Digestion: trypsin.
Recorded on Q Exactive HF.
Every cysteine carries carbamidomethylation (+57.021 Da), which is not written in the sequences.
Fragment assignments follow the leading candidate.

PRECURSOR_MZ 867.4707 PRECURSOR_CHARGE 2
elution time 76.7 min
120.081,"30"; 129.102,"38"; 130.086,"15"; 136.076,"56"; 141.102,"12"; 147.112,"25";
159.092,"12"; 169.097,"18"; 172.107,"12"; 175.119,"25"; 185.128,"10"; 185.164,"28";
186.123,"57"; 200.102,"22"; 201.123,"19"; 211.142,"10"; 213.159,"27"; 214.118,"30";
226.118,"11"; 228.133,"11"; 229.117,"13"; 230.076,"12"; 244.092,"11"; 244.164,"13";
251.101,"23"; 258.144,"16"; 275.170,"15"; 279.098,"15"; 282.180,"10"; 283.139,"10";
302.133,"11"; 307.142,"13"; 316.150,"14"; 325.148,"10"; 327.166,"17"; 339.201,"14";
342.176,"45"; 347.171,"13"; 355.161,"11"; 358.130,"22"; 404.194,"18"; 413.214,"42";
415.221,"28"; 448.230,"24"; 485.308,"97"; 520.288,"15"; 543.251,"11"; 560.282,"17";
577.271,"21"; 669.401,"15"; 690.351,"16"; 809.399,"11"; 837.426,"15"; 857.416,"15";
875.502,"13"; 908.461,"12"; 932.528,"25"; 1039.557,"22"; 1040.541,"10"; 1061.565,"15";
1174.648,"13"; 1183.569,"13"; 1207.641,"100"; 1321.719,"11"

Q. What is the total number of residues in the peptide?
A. The peptide has 16 residues.

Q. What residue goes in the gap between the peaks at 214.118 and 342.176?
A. A gap of 128.058 fits glutamine (Q), residue mass 128.059.

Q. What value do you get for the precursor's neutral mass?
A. The neutral mass is 1732.927 Da, from (m/z − 1.00728) × 2.

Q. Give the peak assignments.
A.
* 147.112 = y1
* 275.170 = y2
* 485.308 = y4
* 875.502 = y8
* 932.528 = y9
* 1061.565 = y10
* 1174.648 = y11
* 1321.719 = y12
* 214.118 = b2
* 342.176 = b3
* 413.214 = b4
* 560.282 = b5
* 129.102 = y1-18
* 130.086 = y1-17
* 258.144 = y2-17
* 325.148 = b3-17
* 543.251 = b5-17
* 186.123 = a2
* 339.201 = internal PLQ
* 347.171 = internal QAF
* 120.081 = imm. F

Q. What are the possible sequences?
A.
- NVQAFIEGPGHVPLQK, probability 0.99